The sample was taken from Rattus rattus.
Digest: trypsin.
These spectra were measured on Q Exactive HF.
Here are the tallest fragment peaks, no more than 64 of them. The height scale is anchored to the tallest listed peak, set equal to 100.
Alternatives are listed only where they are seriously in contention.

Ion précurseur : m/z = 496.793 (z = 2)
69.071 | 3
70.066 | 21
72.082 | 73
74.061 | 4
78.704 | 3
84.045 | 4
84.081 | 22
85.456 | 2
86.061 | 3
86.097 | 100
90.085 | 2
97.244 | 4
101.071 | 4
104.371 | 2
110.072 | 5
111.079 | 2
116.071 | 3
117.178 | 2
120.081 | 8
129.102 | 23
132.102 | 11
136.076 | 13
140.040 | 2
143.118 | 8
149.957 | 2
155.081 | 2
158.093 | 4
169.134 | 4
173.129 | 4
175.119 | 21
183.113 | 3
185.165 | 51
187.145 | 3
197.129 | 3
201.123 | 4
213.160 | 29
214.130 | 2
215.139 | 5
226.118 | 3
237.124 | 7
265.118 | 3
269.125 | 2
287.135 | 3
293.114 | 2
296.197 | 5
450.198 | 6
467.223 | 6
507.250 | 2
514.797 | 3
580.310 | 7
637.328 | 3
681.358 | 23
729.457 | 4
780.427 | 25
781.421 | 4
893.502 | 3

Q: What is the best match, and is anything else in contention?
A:
1) VLVTLYER | 99%

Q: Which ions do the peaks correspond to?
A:
immonium V	72.082
immonium T	74.061
immonium E-H2O	84.045
immonium L/I	86.097
immonium Y	136.076
y1-NH3	158.093
internal VT-CO	173.129
y1	175.119
internal VT-H2O	183.113
a2	185.165
internal TL-CO	187.145
internal TL-H2O	197.129
internal VT	201.123
b2	213.160
internal TL	215.139
internal YE-CO	265.118
y2-NH3	287.135
internal YE	293.114
y3-NH3	450.198
y3	467.223
y4	580.310
y5	681.358
y6	780.427
y7	893.502

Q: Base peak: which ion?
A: That's immonium L/I at m/z 86.097, in other words the immonium ion of leucine or isoleucine.